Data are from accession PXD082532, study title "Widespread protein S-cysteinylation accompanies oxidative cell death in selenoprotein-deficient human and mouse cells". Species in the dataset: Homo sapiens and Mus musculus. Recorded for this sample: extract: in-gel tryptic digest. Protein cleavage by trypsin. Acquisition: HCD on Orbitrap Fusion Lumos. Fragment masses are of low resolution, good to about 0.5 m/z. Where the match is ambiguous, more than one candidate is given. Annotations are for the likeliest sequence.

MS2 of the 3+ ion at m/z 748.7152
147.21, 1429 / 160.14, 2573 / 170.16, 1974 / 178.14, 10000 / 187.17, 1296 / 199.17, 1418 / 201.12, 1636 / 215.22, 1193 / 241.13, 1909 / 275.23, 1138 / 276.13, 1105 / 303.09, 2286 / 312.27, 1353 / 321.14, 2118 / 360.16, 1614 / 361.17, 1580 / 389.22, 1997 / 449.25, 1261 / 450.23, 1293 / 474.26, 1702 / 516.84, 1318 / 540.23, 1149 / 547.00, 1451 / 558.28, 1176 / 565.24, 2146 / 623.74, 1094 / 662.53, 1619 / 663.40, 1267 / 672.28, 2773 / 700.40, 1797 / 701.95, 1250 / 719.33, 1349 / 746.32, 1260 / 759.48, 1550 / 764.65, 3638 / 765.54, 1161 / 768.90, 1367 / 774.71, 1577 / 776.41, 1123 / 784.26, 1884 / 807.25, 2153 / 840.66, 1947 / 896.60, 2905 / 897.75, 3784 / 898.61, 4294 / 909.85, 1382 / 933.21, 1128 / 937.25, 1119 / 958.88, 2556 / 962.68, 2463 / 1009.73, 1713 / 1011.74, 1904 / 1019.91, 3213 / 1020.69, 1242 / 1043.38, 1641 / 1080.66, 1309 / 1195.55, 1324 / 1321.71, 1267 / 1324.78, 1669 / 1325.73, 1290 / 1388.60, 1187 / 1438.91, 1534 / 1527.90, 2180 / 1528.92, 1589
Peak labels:
147.21 y1 +K
474.26 y4 +LTL
759.48 y7 +TAI
896.60 y8 +H
1009.73 y9 +I
1080.66 y10 +A
1324.78 y12 +ED
719.33 y13++ +L
784.26 y14++ +E
840.66 y15++ +L
897.75 y16++ +D
962.68 y17++ +E
1019.91 y18++ +N
321.14 b2 +[Carbamyl]-YN
450.23 b3 +E
565.24 b4 +D
807.25 b6 +LE
303.09 b2-H2O
1325.73 y12 iso1
Interpretation: [Carbamyl]-YNEDLELEDAIHTAILTLK
Match confidence: 0.90
Elemental formula: C99H158N24O35
Calculated mass: 2243.1321 Da
Precursor error: -3.7 ppm
Intensity explained: 32%
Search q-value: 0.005
Precursor neutral mass: 2243.124 Da
Order taken from the database: E8-D9, T13-I15, L16-L18